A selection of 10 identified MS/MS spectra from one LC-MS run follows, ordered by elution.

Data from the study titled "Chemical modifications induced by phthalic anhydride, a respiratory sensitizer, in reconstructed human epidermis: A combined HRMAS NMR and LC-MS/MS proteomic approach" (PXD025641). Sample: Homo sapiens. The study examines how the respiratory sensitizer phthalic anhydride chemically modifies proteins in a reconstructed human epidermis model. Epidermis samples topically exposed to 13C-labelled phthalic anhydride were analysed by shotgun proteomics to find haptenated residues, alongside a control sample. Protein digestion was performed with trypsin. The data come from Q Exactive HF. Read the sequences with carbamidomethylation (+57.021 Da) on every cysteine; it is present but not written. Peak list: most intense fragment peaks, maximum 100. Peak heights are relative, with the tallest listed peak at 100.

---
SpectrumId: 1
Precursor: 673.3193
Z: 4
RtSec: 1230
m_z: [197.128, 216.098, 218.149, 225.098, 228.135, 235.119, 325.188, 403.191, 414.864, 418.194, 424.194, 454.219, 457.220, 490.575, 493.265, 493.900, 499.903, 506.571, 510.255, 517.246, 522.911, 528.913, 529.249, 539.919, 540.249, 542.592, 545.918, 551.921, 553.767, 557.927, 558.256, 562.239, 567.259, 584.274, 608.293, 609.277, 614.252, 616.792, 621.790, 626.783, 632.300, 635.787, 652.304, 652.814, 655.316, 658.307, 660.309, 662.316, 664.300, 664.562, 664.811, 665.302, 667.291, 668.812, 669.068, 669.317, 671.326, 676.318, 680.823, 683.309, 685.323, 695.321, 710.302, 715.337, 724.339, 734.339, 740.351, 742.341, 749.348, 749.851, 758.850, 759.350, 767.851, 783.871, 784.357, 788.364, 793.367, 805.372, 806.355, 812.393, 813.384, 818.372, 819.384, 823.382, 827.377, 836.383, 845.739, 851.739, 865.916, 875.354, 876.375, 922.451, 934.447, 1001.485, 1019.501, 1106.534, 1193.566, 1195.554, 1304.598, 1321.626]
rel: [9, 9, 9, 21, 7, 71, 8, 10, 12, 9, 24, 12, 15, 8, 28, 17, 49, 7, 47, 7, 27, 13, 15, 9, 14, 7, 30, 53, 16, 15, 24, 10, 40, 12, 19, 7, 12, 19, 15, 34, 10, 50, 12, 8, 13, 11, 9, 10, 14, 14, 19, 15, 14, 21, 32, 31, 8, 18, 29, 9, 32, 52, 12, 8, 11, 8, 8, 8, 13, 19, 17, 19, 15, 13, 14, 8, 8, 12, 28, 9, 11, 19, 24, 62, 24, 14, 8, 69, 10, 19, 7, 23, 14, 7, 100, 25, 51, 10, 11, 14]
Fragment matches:
218.149  y2
493.265  y5
608.293  y6
695.321  y7
823.382  y8
922.451  y9
1019.501  y10
510.255  y10(2+)
1106.534  y11
553.767  y11(2+)
1193.566  y12
1321.626  y13
819.384  y24(3+)
851.739  y25(3+)
235.119  b2
567.259  b11(2+)
635.787  b12(2+)
424.194  b12(3+)
685.323  b13(2+)
457.220  b13(3+)
749.348  b14(2+)
499.903  b14(3+)
528.913  b15(3+)
836.383  b16(2+)
557.927  b16(3+)
934.447  b18(2+)
805.372  y8-18
806.355  y8-17
403.191  y8-18(2+)
1001.485  y10-18
1304.598  y13-17
652.304  y13-18(2+)
742.341  b7-17
558.256  b11-18(2+)
626.783  b12-18(2+)
676.318  b13-18(2+)
740.351  b14-18(2+)
783.871  b15-18(2+)
784.357  b15-17(2+)
827.377  b16-18(2+)
668.812  precursor-18(4+)
669.068  precursor-17(4+)
197.128  int(PV)
216.098  int(QS)
225.098  int(SH)
228.135  int(VQ)
325.188  int(PVQ)
529.249  b15(3+) 13C
669.317  precursor-17(4+) 13C
749.851  b14(2+) 13C
Potential peptides:
1. HPGSSHRDTASHVQSSPVQSDSSTAK (confidence 99%)
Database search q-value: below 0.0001; From protein: Filaggrin (FLG, P20930); Species: Homo sapiens

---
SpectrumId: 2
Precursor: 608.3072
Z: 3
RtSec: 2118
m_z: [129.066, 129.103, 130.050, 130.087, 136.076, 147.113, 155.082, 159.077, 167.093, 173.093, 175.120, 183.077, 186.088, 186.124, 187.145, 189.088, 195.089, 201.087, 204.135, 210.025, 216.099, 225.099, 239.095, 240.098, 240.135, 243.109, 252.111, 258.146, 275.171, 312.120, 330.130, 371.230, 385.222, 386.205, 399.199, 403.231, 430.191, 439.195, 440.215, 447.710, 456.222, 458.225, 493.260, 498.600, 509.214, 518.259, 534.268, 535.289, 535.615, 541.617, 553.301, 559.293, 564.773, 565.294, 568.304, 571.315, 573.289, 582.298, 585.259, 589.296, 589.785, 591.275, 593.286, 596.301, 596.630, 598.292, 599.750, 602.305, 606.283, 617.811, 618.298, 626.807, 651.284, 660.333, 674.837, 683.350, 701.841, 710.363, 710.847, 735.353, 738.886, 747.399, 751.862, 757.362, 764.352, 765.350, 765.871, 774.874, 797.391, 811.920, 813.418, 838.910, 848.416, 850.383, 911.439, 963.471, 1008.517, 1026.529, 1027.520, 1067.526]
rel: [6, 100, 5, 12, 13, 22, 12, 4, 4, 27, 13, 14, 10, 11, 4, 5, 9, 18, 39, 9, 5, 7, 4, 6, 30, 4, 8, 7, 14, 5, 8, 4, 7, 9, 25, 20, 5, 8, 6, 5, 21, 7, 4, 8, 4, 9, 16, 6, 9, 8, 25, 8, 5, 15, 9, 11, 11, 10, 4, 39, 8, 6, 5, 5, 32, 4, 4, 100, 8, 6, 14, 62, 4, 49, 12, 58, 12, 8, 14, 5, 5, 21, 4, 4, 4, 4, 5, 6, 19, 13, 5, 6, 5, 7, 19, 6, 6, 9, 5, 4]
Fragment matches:
147.113  y1
204.135  y2
275.171  y3
403.231  y4
518.259  y5
589.296  y6
660.333  y7
797.391  y8
399.199  y8(2+)
911.439  y9
456.222  y9(2+)
1067.526  y11
534.268  y11(2+)
598.292  y12(2+)
626.807  y13(2+)
683.350  y14(2+)
747.399  y15(2+)
498.600  y15(3+)
811.920  y16(2+)
541.617  y16(3+)
565.294  y17(3+)
201.087  b2
330.130  b3
458.225  b4
571.315  b5
813.418  b8
1026.529  b10
582.298  b11(2+)
617.811  b12(2+)
710.847  b14(2+)
774.874  b15(2+)
838.910  b17(2+)
129.103  y1-18
130.087  y1-17
186.124  y2-18
258.146  y3-17
385.222  y4-18
386.205  y4-17
447.710  y9-17(2+)
589.785  y12-17(2+)
618.298  y13-17(2+)
674.837  y14-17(2+)
738.886  y15-17(2+)
183.077  b2-18
312.120  b3-18
440.215  b4-18
553.301  b5-18
1008.517  b10-18
573.289  b11-18(2+)
701.841  b14-18(2+)
765.871  b15-18(2+)
173.093  a2
602.305  precursor-18(3+)
129.066  int(AG)
186.088  int(GQ)
243.109  int(GQG)
252.111  int(NH)
371.230  int(EKL)
Potential peptides:
1. EAEKLGQGVNHAADQAGK (confidence 99%)
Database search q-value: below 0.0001; From protein: Suprabasin (SBSN, Q6UWP8); Species: Homo sapiens

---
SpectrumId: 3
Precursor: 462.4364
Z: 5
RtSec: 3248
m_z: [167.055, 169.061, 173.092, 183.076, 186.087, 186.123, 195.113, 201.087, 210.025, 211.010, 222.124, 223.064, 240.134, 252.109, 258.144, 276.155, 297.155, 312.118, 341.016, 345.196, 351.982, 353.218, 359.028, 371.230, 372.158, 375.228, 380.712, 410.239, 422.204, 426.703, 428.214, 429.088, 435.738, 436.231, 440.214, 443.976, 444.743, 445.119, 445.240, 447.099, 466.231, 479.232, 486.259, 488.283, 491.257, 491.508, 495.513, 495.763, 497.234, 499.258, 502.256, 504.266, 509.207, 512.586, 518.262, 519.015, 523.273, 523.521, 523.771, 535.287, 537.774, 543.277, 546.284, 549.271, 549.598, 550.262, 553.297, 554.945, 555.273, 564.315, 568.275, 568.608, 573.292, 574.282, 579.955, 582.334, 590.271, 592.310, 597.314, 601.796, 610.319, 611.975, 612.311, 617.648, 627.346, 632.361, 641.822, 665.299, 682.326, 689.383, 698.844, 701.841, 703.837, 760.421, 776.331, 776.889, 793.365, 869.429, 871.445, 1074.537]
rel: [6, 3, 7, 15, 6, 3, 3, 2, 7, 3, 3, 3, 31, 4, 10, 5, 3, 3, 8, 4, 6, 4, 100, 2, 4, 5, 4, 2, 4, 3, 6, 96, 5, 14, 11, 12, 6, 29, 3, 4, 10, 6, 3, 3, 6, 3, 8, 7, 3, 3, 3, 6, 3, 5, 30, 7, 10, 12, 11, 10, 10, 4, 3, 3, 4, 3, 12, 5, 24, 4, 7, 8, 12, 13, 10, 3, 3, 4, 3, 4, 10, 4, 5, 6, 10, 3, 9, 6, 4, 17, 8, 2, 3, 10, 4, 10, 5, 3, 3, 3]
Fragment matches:
276.155  y2
504.266  y4
632.361  y5
689.383  y6
345.196  y6(2+)
760.421  y7
380.712  y7(2+)
444.743  y8(2+)
502.256  y9(2+)
1074.537  y10
537.774  y10(2+)
573.292  y11(2+)
641.822  y12(2+)
428.214  y12(3+)
698.844  y13(2+)
466.231  y13(3+)
499.258  y14(3+)
776.889  y15(2+)
518.262  y15(3+)
869.429  y17(2+)
579.955  y17(3+)
617.648  y18(3+)
201.087  b2
258.144  y2-18
486.259  y4-18
871.445  y8-17
435.738  y8-18(2+)
436.231  y8-17(2+)
183.076  b2-18
312.118  b3-18
440.214  b4-18
553.297  b5-18
610.319  b6-18
701.841  b14-18(2+)
173.092  a2
353.218  int(EKL-18)
371.230  int(EKL)
Potential peptides:
1. EAEKLGQGVNHAADQAGKEVEK (confidence 99%)
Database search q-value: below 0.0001; From protein: Suprabasin (SBSN, Q6UWP8); Species: Homo sapiens

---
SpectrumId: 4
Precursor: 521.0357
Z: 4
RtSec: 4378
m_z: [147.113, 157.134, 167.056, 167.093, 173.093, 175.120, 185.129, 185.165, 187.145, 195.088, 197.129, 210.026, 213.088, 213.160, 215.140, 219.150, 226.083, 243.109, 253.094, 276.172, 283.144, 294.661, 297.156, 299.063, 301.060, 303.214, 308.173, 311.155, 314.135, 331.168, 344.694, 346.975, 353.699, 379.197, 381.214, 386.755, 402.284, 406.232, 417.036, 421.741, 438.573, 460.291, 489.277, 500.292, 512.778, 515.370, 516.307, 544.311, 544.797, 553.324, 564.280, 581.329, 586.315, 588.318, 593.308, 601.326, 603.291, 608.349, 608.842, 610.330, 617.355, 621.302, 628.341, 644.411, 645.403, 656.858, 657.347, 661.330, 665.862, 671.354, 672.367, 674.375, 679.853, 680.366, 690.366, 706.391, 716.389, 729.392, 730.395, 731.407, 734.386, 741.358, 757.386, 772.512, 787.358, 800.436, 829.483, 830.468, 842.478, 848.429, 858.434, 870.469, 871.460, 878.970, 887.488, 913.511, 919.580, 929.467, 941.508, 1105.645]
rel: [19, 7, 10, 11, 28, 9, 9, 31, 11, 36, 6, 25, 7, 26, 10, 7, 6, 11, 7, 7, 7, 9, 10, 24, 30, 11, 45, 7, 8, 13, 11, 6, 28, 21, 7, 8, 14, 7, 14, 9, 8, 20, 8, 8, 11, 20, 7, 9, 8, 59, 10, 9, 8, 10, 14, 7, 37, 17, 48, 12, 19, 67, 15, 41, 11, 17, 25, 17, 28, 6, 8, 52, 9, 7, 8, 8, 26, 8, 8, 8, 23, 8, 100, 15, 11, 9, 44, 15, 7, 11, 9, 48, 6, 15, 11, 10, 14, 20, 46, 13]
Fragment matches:
147.113  y1
303.214  y2
402.284  y3
515.370  y4
644.411  y5
772.512  y6
386.755  y6(2+)
919.580  y7
460.291  y7(2+)
1105.645  y9
553.324  y9(2+)
617.355  y10(2+)
674.375  y11(2+)
887.488  y15(2+)
308.173  b3
621.302  b6
311.155  b6(2+)
734.386  b7
848.429  b8
608.349  y10-18(2+)
608.842  y10-17(2+)
665.862  y11-17(2+)
878.970  y15-17(2+)
603.291  b6-18
593.308  a6
706.391  a7
314.135  int(PDT)
Potential peptides:
1. LGHPDTLNQGEFKELVRK (confidence 99%)
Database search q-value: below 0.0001; From protein: Protein S100-A9 (S100A9, P06702); Species: Homo sapiens

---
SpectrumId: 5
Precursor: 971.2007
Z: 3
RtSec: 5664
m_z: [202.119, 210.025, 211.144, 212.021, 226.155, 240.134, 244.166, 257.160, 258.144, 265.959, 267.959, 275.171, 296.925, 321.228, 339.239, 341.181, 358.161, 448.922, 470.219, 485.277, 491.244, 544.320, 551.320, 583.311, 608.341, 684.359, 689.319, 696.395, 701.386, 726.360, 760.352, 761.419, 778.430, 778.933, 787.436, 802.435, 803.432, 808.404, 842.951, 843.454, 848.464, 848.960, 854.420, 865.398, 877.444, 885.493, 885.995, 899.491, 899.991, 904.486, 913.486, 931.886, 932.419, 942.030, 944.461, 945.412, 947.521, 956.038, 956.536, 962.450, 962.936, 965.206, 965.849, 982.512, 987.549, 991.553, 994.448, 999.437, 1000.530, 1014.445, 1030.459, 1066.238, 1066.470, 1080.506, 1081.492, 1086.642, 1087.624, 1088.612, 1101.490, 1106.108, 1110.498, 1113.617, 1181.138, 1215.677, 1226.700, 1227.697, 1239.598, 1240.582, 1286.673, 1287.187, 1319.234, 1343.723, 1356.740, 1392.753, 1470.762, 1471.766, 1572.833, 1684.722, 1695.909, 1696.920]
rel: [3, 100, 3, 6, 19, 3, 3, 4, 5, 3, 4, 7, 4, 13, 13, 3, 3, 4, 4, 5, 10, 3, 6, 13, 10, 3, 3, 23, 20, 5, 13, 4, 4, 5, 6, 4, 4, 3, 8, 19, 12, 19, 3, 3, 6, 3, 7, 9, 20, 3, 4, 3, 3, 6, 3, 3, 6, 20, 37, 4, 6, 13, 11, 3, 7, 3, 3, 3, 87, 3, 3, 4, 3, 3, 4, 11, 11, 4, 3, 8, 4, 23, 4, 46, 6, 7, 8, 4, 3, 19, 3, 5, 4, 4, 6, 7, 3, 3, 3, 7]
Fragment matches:
275.171  y2
491.244  y4
701.386  y6
802.435  y7
1000.530  y9
1113.617  y10
1226.700  y11
1470.762  y13
1695.909  y15
848.464  y15(2+)
1286.673  y23(2+)
226.155  b2
339.239  b3
551.320  b5
787.436  b7
987.549  b9
1086.642  b10
1215.677  b11
608.341  b11(2+)
778.430  b14(2+)
842.951  b15(2+)
899.491  b16(2+)
956.038  b17(2+)
257.160  y2-18
258.144  y2-17
684.359  y6-17
982.512  y9-18
904.486  y16-17(2+)
321.228  b3-18
485.277  b9-18(2+)
947.521  b17-17(2+)
965.206  precursor-17(3+)
211.144  int(PL)
341.181  int(PKD)
358.161  int(DEI)
583.311  int(PKDEI)
696.395  int(PKDEIL)
778.933  b14(2+) 13C
803.432  y7 13C
843.454  b15(2+) 13C
848.960  y15(2+) 13C
899.991  b16(2+) 13C
956.536  b17(2+) 13C
1227.697  y11 13C
1471.766  y13 13C
1696.920  y15 13C
Potential peptides:
1. KPLPDHVSIVEPKDEILPTTPISEQK with an M+1 precursor (confidence 90%)

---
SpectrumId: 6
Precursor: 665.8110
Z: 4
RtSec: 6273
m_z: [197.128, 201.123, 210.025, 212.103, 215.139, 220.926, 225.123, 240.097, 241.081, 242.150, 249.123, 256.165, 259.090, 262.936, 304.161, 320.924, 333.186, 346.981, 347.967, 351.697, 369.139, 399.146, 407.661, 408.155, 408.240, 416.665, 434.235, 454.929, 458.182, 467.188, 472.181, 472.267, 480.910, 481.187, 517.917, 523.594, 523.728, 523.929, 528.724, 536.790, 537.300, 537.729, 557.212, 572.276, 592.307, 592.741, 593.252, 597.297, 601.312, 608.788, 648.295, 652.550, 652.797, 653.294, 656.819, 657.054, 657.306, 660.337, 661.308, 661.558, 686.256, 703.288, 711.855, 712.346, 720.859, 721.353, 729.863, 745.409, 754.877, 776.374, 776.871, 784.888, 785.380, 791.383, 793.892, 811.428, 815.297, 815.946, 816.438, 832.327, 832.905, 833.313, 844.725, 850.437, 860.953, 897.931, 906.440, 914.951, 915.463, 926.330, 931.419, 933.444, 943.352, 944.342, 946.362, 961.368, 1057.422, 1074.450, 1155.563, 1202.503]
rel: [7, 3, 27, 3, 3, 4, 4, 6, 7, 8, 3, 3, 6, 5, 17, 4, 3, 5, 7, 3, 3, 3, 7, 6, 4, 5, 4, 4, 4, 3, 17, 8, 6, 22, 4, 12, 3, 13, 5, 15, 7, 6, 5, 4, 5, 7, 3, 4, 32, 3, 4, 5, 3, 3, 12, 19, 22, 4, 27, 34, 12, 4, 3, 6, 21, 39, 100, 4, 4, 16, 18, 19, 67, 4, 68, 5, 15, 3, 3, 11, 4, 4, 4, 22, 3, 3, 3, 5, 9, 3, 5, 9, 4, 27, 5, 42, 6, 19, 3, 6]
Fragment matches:
304.161  y2
351.697  y5(2+)
408.240  y6(2+)
472.267  y7(2+)
536.790  y8(2+)
601.312  y9(2+)
729.863  y11(2+)
793.892  y12(2+)
850.437  y13(2+)
914.951  y14(2+)
791.383  y18(3+)
844.725  y19(3+)
703.288  b5
832.327  b6
416.665  b6(2+)
961.368  b7
481.187  b7(2+)
1074.450  b8
537.729  b8(2+)
1202.503  b9
572.276  y4-17
592.307  y9-18(2+)
720.859  y11-18(2+)
721.353  y11-17(2+)
784.888  y12-18(2+)
785.380  y12-17(2+)
906.440  y14-17(2+)
557.212  b4-17
686.256  b5-17
815.297  b6-17
407.661  b6-18(2+)
408.155  b6-17(2+)
943.352  b7-18
944.342  b7-17
472.181  b7-18(2+)
1057.422  b8-17
528.724  b8-18(2+)
661.308  precursor-18(4+)
661.558  precursor-17(4+)
241.081  int(EE-18)
242.150  int(LQ)
259.090  int(EE)
Potential peptides:
1. QCREEEELQQEEEQLLREER (confidence 99%)
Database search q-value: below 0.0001; From protein: Trichohyalin (TCHH, Q07283); Species: Homo sapiens

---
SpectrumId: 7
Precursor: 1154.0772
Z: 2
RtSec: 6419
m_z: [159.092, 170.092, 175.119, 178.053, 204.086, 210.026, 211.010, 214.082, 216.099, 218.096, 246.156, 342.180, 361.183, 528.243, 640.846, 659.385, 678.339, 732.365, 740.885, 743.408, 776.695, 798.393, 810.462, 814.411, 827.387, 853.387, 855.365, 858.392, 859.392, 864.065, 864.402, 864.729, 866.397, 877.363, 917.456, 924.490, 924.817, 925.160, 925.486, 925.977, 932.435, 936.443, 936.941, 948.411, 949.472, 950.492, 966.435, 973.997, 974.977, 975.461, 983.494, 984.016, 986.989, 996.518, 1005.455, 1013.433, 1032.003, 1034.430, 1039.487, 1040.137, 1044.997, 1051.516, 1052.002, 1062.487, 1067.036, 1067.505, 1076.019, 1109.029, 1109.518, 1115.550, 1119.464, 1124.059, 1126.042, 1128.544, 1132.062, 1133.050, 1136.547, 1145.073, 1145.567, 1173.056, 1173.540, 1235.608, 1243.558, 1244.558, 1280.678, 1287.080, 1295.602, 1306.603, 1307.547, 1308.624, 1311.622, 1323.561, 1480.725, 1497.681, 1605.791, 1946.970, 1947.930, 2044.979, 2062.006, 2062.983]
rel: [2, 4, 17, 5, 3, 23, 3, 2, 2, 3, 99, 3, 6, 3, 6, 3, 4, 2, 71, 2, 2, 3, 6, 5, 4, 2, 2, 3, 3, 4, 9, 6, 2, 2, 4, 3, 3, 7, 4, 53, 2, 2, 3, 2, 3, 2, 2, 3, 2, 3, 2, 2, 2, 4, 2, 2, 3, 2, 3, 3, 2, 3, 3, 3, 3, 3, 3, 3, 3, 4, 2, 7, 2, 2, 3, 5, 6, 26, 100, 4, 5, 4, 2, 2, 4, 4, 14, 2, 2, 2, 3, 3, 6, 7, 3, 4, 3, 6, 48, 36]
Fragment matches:
175.119  y1
246.156  y2
361.183  y3
810.462  y7
996.518  y9
1280.678  y11
640.846  y11(2+)
740.885  y13(2+)
798.393  y14(2+)
925.977  y17(2+)
983.494  y18(2+)
342.180  b3
528.243  b5
827.387  b8
1311.622  b12
1497.681  b14
853.387  b16(2+)
1946.970  b18
973.997  b18(2+)
2062.006  b19
1067.036  b20(2+)
732.365  y13-17(2+)
917.456  y17-17(2+)
1947.930  y18-18
974.977  y18-17(2+)
2044.979  b19-17
1145.073  precursor-18(2+)
1145.567  precursor-17(2+)
Potential peptides:
1. NVQDAIADAEQRGEHALKDAR (confidence 98%)
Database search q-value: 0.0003; From protein: Keratin, type II cytoskeletal 2 epidermal (KRT2, P35908); Species: Homo sapiens

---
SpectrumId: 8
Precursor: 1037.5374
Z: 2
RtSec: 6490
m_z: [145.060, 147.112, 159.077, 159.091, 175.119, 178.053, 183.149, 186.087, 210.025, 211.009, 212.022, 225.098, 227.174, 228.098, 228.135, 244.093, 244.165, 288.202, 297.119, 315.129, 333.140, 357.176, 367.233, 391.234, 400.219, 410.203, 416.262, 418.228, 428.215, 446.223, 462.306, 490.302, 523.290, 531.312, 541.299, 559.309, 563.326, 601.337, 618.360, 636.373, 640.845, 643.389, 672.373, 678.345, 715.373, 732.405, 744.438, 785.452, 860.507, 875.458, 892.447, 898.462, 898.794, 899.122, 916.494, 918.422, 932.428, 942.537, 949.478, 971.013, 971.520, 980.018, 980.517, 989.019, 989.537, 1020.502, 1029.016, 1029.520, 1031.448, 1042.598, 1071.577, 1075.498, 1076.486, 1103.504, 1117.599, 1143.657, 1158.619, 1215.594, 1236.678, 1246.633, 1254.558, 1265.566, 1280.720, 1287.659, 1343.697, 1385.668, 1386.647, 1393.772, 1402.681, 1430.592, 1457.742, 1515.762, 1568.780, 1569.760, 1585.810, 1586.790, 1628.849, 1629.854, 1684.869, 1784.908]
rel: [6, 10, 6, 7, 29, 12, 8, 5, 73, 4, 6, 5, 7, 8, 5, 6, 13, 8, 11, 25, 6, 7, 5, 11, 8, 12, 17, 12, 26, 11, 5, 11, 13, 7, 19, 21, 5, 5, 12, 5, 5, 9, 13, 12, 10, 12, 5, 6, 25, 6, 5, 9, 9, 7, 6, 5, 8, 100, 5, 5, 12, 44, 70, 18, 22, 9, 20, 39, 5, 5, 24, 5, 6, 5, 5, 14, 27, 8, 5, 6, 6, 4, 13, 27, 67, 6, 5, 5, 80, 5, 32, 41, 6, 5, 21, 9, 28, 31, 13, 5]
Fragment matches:
175.119  y1
288.202  y2
416.262  y3
643.389  y5
744.438  y6
942.537  y8
1071.577  y9
1158.619  y10
1287.659  y11
1402.681  y12
1515.762  y13
1628.849  y14
159.077  b2
333.140  b4
446.223  b5
559.309  b6
1385.668  y12-17
228.098  b3-18
315.129  b4-18
428.215  b5-18
541.299  b6-18
898.462  b9-18
418.228  a5
531.312  a6
1029.016  precursor-17(2+)
1029.520  precursor-17(2+) 13C
1629.854  y14 13C
Potential peptides:
1. ASSSILIDESEPTTNIQIR (confidence 99%)
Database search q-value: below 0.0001; From protein: NSFL1 cofactor p47 (NSFL1C, Q9UNZ2); Species: Homo sapiens

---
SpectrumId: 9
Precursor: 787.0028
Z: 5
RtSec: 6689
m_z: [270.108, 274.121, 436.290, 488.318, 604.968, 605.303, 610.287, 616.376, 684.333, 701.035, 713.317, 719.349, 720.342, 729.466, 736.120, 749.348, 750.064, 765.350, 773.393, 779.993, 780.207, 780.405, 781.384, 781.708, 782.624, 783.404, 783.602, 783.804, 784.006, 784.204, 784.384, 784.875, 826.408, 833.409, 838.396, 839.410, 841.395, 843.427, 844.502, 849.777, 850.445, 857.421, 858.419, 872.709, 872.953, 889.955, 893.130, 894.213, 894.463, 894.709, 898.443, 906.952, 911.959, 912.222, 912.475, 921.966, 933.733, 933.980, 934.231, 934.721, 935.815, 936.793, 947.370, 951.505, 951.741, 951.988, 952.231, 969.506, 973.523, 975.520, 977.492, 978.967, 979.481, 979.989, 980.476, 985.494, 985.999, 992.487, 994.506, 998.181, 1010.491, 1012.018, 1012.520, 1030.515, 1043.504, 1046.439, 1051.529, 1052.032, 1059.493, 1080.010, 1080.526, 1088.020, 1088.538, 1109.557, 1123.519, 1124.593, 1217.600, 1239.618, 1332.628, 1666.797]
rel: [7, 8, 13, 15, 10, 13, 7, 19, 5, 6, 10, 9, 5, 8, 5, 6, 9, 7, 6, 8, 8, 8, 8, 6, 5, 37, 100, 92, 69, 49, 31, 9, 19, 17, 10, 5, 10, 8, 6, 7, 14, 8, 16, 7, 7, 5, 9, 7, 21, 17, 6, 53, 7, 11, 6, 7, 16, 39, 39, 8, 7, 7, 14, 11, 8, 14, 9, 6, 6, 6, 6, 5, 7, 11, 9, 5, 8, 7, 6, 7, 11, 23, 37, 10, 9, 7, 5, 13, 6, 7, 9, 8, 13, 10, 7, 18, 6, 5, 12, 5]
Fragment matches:
488.318  y4
616.376  y5
729.466  y6
973.523  y8
1217.600  y10
1332.628  y11
858.419  y15(2+)
906.952  y16(2+)
604.968  y16(3+)
1012.018  y18(2+)
1124.593  y20(2+)
750.064  y20(3+)
849.777  y23(3+)
935.815  y25(3+)
843.427  b8
898.443  y16-17(2+)
270.108  b3-17
713.317  b7-17
826.408  b8-17
1010.491  b10-17
1109.557  b11-17
684.333  b13-17(2+)
719.349  b14-18(2+)
1666.797  b16-17
833.409  b16-18(2+)
994.506  b19-18(2+)
1051.529  b20-17(2+)
783.404  precursor-18(5+)
783.602  precursor-17(5+)
436.290  int(PKPL)
605.303  y16(3+) 13C
783.804  precursor-17(5+) 13C
784.006  precursor-17(5+) 13C2
784.204  precursor-17(5+) 13C3
1012.520  y18(2+) 13C
Potential peptides:
1. QASASERLPSVEEAEVPKPLPPASKDEDEDIQSILR (confidence 90%)
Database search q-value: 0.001; From protein: Ladinin-1 (LAD1, O00515); Species: Homo sapiens

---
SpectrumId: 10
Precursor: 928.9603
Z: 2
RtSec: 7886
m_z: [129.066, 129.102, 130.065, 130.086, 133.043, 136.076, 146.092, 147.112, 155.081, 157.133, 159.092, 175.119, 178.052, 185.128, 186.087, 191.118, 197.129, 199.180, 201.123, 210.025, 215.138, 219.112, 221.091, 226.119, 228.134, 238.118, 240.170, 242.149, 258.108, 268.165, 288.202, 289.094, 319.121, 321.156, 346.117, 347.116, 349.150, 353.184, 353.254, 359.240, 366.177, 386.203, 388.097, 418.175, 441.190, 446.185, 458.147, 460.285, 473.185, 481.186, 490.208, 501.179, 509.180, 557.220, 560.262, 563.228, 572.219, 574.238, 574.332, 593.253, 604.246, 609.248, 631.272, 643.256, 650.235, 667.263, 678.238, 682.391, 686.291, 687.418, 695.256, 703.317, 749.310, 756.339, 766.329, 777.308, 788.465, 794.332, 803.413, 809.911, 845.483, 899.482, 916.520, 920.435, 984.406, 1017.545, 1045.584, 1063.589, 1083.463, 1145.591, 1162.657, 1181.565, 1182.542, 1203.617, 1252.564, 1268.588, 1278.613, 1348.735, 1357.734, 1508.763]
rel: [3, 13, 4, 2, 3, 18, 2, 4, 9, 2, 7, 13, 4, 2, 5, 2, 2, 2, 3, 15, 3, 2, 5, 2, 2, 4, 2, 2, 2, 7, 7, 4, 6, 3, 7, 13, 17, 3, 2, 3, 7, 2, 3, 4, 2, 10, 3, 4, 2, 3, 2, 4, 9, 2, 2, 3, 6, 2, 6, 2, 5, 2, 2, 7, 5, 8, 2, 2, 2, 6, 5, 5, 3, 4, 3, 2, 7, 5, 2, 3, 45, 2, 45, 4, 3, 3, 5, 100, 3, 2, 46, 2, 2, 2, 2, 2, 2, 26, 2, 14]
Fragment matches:
175.119  y1
288.202  y2
359.240  y3
460.285  y4
574.332  y5
687.418  y6
788.465  y7
845.483  y8
916.520  y9
1063.589  y10
1162.657  y11
1348.735  y12
1508.763  y13
221.091  b2
349.150  b3
509.180  b4
695.256  b5
794.332  b6
1045.584  y10-18
809.911  y14-18(2+)
678.238  b5-17
777.308  b6-17
321.156  a3
481.186  a4
667.263  a5
766.329  a6
129.066  int(AG)
157.133  int(AL-28)
185.128  int(AL)
186.087  int(GQ)
191.118  int(FA-28)
197.129  int(TL-18)
215.138  int(TL)
219.112  int(FA)
228.134  int(LN)
289.094  int(QC)
319.121  int(CW-28)
346.117  int(GQC)
347.116  int(CW)
386.203  int(GTLN)
446.185  int(CWV)
593.253  int(CWVF)
133.043  imm(C(cam))
136.076  imm(Y)
159.092  imm(W)
Potential peptides:
1. YGQCWVFAGTLNTALR (confidence 99%)
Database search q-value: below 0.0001; From protein: Protein-glutamine gamma-glutamyltransferase E (TGM3, Q08188); Species: Homo sapiens